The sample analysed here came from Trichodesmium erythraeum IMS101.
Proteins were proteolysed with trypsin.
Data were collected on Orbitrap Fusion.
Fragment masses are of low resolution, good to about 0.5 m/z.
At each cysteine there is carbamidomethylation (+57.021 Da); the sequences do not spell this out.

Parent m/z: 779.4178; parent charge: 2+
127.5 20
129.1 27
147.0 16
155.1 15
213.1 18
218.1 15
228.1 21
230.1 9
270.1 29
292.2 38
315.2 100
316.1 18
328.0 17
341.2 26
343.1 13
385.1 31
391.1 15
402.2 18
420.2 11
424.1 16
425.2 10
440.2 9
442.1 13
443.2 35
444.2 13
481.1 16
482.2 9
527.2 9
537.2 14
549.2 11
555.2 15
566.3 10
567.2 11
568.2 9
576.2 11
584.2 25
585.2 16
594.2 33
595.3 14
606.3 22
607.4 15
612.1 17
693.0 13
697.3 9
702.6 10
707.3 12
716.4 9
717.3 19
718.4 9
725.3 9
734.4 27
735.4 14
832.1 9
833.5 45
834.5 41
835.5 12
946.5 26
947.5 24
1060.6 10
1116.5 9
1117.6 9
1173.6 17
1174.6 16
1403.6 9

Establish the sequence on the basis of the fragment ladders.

From precursor m/z 779.4178 and charge 2+, the neutral mass comes to 1556.821 Da.

y ions in order from the C-terminus, measured from water plus a proton (19.018):
y1 147.0: +128.0 = K/Q
y2 218.1: +71.1 = A
y3 315.2: +97.1 = P
y4 443.2: +128.0 = K/Q
y5 606.3: +163.1 = Y
y6 734.4: +128.1 = K/Q
y7 833.5: +99.1 = V
y8 946.5: +113.0 = L/I
y(n) 1173.6: +227.1 = a gap consistent with A + R, or K/Q + V, or L/I + N
y(n) 1403.6: +230.0 = a gap consistent with D + D, or E + T, or M + V
Whole peptide (MH+) minus the last y ion: 154.2 = a gap consistent with G + P

Start at 1.007 (a proton) and follow the b series from the N-terminus:
b2 155.1: +154.1 = a gap consistent with G + P
b3 270.1: +115.0 = D
b4 385.1: +115.0 = D
b5 442.1: +57.0 = G
b7 612.1: +170.0 = a gap consistent with A + V, or G + L/I
b8 725.3: +113.2 = L/I

So far the sequence reads (154.1 Da)DDG(170.0 Da)LV(K/Q)Y(K/Q)PA(K/Q), with masses in place of the unread parts. Read L as L or I.

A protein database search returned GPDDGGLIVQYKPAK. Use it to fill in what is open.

154.1 = GP (calculated 154.074)
170.0 = GL (calculated 170.106)
Calculated mass 1556.820 Da; observed 1556.821 Da.

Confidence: 99%
Explained peaks:
147.0,y1
218.1,y2
315.2,y3
443.2,y4
606.3,y5
734.4,y6
833.5,y7
946.5,y8
1173.6,y11
1403.6,y13
702.6,y13++
155.1,b2
270.1,b3
385.1,b4
442.1,b5
612.1,b7
725.3,b8
129.1,y1-H2O
716.4,y6-H2O
717.3,y6-NH3
424.1,b5-H2O
481.1,b6-H2O
594.2,b7-H2O
707.3,b8-H2O
584.2,a7
697.3,a8 or b14-H2O++
444.2,y4 isotope
595.3,b7-H2O isotope
718.4,y6-NH3 isotope
735.4,y6 isotope
1174.6,y11 isotope